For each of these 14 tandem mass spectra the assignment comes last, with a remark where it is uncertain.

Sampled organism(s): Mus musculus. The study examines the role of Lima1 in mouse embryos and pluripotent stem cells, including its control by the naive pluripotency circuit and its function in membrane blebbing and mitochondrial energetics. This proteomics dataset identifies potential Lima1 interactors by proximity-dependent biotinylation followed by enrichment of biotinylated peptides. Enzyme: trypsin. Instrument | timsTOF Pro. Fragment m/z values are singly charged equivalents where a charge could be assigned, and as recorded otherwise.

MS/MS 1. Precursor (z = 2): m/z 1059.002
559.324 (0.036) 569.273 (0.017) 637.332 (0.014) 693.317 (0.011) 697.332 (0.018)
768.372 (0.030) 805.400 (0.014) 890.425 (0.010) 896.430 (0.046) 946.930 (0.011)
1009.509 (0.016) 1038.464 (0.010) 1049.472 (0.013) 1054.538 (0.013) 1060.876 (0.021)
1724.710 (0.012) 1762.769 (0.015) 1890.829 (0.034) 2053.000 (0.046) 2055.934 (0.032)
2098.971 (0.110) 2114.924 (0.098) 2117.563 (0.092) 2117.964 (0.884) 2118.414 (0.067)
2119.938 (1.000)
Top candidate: LLQGFSEDM(ox)AIQAQQM(ox)FK
Confidence: fairly confident, 90%
Matched peaks:
569.273,y4
697.332,y5
768.372,y6
896.430,y7
1009.509,y8
1762.769,y15
1890.829,y16
559.324,b5
890.425,b8

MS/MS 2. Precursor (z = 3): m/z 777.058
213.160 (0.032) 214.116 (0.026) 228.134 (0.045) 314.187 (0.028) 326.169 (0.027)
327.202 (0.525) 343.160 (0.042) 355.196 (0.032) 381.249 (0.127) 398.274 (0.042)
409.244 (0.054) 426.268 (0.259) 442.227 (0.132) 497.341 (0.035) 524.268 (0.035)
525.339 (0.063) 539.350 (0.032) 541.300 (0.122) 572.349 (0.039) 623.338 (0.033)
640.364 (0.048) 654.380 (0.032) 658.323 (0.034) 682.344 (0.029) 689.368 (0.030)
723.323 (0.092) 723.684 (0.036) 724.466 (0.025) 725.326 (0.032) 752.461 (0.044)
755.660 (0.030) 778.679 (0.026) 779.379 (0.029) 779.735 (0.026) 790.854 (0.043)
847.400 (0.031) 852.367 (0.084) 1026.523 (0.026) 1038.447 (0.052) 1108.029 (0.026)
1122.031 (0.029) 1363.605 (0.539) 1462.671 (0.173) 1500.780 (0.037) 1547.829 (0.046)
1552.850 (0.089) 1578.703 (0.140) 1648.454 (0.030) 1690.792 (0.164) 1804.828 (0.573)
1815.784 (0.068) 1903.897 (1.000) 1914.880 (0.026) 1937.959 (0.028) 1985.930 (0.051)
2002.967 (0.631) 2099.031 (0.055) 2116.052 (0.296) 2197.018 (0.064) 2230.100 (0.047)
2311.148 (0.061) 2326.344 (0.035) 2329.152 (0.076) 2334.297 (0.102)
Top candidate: VNLVVNLDVPLDWETYM(ox)HR
Confidence: confident, 99%
Matched peaks:
723.323,y5
852.367,y6
1038.447,y7
1363.605,y10
1462.671,y11
1690.792,y13
1804.828,y14
1903.897,y15
2002.967,y16
2116.052,y17
2230.100,y18
214.116,b2
327.202,b3
426.268,b4
525.339,b5
752.461,b7
1985.930,y16-NH3
2099.031,y17-NH3
409.244,b4-NH3
398.274,a4
497.341,a5
724.466,a7
2329.152,precursor
213.160,internal LV
228.134,internal NL
326.169,internal PLD
343.160,internal NLD
442.227,internal VNLD

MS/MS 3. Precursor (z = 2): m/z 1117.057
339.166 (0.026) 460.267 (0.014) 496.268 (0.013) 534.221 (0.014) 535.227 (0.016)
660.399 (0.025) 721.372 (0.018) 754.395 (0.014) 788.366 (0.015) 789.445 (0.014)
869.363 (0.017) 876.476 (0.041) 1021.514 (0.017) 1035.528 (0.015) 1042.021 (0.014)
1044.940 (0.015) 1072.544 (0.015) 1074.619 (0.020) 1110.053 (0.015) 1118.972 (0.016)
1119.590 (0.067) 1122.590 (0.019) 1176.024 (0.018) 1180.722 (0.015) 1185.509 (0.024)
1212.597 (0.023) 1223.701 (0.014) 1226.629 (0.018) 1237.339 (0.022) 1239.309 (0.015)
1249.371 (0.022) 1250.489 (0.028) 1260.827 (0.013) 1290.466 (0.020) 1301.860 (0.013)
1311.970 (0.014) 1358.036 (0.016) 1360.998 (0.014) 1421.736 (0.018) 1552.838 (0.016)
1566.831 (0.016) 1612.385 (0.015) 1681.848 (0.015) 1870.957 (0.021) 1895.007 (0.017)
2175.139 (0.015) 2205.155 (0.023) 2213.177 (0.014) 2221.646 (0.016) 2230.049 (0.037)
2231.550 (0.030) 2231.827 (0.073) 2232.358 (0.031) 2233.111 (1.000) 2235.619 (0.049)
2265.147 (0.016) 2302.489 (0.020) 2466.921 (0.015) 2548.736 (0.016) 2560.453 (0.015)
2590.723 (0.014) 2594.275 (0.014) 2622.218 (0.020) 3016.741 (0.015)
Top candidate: IM(ox)SGESTFFVELSETASILR
Confidence: fairly confident, 90%
Matched peaks:
660.399,y6
789.445,y7
876.476,y8
534.221,b5
869.363,b8
2233.111,precursor

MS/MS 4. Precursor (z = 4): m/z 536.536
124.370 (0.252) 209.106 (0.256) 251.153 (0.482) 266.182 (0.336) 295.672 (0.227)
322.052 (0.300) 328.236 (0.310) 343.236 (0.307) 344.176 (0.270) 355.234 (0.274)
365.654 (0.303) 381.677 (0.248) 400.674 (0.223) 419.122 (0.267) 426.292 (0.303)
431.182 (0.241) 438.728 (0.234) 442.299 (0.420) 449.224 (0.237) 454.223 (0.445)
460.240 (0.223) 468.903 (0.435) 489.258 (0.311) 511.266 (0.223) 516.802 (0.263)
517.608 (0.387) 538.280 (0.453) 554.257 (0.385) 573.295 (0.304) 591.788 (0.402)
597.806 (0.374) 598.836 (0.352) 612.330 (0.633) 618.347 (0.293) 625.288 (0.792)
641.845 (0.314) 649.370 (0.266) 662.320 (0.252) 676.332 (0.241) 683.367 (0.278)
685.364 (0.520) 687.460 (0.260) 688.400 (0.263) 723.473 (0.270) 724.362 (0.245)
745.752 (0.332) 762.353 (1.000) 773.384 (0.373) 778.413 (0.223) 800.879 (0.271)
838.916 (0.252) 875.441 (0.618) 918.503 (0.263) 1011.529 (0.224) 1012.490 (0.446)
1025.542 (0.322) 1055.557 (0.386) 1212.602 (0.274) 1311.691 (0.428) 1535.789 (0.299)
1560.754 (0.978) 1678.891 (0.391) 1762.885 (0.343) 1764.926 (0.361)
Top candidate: LSGLVLNAYVTHLHAEYSR
Confidence: fairly confident, 90%
Matched peaks:
554.257,y4
625.288,y5
762.353,y6
381.677,y6 2+
875.441,y7
1012.490,y8
1212.602,y10
1560.754,y13
597.806,y10-H2O 2+
489.258,internal THLH

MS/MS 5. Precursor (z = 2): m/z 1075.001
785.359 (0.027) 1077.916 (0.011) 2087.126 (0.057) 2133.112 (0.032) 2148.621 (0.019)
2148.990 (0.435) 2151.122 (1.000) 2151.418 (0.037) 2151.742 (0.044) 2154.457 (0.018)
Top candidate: HFLC(cam)YYYYGGMIYTGLK
Confidence: tentative, 60%
Matched peaks:
2148.990,precursor

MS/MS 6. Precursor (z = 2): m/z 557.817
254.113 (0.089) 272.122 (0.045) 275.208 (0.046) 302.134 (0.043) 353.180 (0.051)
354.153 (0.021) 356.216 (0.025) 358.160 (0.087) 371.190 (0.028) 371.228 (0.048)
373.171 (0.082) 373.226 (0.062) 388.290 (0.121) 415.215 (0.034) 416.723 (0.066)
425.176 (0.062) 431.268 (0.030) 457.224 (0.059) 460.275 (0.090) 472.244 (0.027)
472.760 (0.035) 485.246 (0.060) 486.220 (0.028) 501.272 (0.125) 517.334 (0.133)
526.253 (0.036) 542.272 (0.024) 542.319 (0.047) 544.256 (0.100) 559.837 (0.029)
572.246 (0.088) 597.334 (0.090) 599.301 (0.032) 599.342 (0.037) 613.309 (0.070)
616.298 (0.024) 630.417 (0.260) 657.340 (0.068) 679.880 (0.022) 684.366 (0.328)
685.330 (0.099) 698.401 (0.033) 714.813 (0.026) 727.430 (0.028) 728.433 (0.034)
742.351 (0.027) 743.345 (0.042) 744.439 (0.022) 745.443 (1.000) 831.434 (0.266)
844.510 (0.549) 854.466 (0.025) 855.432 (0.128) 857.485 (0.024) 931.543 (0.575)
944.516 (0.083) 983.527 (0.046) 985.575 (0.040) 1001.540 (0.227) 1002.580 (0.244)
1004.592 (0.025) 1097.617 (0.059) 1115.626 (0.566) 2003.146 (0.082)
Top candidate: IGLFSHAEIK
Confidence: confident, 99%
Matched peaks:
460.275,y4
597.334,y5
684.366,y6
831.434,y7
944.516,y8
472.760,y8 2+
1001.540,y9
501.272,y9 2+
431.268,b4
855.432,b8
371.228,y3-H2O
983.527,y9-H2O
425.176,internal SHAE
485.246,internal LFSH

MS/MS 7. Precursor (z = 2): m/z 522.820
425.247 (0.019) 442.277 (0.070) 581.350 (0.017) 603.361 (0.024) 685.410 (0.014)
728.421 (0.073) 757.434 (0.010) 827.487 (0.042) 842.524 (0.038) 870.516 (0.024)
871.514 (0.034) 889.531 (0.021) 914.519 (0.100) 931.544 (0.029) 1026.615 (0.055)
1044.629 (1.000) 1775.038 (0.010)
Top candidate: ISVFRPGLR
Confidence: fairly confident, 95%
Matched peaks:
442.277,y4
931.544,y8
603.361,b5
757.434,b7
870.516,b8
425.247,y4-NH3
581.350,y5-NH3
728.421,y6-NH3
827.487,y7-NH3
914.519,y8-NH3
842.524,a8
1044.629,precursor

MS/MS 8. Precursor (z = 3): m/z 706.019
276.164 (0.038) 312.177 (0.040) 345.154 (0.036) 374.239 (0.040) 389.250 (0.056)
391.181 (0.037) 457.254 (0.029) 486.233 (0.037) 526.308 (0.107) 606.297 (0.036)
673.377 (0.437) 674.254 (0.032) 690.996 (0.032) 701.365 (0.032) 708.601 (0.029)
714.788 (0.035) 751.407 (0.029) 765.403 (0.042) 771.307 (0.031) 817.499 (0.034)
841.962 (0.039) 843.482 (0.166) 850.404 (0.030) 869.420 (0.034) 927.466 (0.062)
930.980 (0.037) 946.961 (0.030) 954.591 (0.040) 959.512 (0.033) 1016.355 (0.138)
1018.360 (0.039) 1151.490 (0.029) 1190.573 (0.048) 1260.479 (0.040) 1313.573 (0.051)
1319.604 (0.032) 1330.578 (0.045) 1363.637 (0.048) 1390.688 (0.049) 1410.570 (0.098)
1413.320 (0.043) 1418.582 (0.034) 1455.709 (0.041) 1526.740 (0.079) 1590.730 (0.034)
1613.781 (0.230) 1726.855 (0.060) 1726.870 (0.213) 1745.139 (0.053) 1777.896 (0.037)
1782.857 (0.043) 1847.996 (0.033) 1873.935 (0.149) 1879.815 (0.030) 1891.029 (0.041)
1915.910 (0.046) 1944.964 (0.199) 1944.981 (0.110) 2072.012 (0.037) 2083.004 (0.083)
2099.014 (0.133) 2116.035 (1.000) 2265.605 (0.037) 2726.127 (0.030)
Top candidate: no peptide assigned

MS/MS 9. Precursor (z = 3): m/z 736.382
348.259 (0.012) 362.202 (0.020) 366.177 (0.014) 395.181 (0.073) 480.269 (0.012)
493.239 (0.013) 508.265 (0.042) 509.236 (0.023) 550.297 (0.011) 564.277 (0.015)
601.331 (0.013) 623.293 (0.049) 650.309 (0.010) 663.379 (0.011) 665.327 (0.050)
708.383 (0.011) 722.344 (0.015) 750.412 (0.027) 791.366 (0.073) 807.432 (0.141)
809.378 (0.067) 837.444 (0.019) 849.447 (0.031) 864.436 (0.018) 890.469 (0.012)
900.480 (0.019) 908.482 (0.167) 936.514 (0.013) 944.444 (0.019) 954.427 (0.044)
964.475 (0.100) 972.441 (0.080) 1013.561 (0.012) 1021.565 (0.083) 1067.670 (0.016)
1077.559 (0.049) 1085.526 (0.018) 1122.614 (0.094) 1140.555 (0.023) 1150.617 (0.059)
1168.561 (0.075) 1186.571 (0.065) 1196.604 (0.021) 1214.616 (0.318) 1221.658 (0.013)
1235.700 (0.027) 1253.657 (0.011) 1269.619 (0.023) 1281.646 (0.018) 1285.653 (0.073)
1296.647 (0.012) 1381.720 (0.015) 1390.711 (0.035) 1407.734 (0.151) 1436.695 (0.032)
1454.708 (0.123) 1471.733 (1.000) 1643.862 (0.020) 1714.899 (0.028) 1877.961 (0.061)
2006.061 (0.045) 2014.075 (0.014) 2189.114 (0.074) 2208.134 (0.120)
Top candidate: SDFTIDLKHEIALYIWDK
Confidence: fairly confident, 90%
Matched peaks:
837.444,y6
908.482,y7
1021.565,y8
1150.617,y9
708.383,y11 2+
1643.862,y13
1186.571,b10
890.469,y7-H2O
1168.561,b10-H2O
1281.646,b11-H2O

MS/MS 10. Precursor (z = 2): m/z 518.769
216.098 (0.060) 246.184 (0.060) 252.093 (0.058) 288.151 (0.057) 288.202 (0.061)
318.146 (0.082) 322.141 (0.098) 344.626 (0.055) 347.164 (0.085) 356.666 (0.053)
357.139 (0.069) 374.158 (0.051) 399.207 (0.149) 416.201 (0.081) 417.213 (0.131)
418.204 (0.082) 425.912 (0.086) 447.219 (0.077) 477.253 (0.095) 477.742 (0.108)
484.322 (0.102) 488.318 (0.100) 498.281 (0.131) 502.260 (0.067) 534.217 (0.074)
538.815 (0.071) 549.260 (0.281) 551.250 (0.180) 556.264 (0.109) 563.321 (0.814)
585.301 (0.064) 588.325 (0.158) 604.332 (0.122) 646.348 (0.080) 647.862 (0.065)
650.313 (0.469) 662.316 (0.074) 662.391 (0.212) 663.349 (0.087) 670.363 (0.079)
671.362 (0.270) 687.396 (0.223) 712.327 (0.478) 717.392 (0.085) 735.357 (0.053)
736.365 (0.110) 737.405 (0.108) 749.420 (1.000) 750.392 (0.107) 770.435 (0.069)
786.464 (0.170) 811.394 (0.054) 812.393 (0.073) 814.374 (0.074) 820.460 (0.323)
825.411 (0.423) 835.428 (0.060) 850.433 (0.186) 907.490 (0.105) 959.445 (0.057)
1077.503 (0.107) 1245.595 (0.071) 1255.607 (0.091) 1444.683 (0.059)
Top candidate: unidentified

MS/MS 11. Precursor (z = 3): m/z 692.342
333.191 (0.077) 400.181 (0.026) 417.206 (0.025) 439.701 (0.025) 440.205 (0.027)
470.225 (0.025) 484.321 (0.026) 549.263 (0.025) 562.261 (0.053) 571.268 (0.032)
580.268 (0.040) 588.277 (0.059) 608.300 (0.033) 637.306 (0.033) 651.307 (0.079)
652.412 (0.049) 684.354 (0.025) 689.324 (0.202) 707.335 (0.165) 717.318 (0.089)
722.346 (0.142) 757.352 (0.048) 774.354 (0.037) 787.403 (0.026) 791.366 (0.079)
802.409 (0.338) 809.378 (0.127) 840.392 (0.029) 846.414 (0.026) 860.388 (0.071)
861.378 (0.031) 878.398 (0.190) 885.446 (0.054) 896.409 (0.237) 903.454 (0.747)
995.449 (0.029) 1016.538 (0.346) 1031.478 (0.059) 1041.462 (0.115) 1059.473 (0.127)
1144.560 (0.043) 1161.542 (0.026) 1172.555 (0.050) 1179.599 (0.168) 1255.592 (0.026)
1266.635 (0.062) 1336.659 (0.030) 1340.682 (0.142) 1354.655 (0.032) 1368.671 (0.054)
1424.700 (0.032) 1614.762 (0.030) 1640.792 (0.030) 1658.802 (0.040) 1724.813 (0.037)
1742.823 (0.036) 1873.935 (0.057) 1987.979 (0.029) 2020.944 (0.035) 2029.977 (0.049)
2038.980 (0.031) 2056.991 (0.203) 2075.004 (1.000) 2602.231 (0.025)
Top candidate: none found

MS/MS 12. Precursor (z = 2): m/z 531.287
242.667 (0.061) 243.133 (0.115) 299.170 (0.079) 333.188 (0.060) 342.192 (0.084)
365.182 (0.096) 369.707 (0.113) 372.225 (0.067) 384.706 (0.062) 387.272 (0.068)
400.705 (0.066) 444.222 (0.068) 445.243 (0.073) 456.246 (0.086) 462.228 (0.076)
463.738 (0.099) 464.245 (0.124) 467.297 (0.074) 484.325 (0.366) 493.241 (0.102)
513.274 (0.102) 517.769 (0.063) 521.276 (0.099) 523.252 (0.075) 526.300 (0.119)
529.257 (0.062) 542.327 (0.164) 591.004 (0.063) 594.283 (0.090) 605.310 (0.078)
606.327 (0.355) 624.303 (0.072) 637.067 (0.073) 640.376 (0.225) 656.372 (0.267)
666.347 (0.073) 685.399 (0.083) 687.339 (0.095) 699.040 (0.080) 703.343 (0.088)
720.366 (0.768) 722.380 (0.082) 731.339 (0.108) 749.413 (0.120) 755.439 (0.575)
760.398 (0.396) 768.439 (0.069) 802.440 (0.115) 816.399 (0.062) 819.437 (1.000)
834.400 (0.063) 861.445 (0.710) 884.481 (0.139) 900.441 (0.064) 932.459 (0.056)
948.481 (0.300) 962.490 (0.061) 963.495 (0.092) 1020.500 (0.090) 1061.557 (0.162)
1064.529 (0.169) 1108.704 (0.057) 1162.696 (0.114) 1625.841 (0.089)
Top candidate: LEVNLQAM(ox)K
Confidence: confident, 98%
Matched peaks:
365.182,y3
493.241,y4
606.327,y5
720.366,y6
819.437,y7
948.481,y8
243.133,b2
456.246,b4
542.327,y5-CH4SO
656.372,y6-CH4SO
703.343,y6-NH3
755.439,y7-CH4SO
884.481,y8-CH4SO
1061.557,precursor

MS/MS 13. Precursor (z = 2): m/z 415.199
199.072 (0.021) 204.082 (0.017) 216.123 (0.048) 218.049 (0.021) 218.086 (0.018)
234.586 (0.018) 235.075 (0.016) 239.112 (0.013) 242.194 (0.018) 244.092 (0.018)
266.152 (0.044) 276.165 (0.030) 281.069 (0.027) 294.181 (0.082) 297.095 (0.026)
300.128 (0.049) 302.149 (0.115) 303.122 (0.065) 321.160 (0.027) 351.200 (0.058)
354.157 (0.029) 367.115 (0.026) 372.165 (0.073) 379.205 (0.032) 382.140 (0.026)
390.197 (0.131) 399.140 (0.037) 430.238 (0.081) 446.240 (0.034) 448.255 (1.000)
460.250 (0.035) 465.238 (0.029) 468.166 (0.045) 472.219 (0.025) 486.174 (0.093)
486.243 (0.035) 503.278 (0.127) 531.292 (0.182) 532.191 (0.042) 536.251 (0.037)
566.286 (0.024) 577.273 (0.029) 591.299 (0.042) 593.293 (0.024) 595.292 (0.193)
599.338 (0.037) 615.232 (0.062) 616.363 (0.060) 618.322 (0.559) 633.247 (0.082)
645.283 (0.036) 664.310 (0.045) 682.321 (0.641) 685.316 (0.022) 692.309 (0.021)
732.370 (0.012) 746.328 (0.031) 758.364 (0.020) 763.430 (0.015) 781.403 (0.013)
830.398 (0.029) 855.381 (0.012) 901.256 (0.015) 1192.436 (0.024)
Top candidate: FSM(ox)PGFK
Confidence: fairly confident, 90%
Matched peaks:
294.181,y2
351.200,y3
448.255,y4
595.292,y5
682.321,y6
382.140,b3
531.292,y5-CH4SO
618.322,y6-CH4SO
664.310,y6-H2O
472.219,b5-CH4SO
235.075,internal SM(ox)
302.149,internal PGF

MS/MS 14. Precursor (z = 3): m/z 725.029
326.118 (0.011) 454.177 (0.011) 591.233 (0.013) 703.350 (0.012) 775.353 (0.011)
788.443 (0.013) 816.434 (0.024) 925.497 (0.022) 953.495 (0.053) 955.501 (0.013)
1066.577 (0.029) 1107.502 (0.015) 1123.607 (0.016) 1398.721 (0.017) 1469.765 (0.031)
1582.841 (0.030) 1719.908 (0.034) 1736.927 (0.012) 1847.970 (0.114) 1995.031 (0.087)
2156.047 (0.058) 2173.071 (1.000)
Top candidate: unknown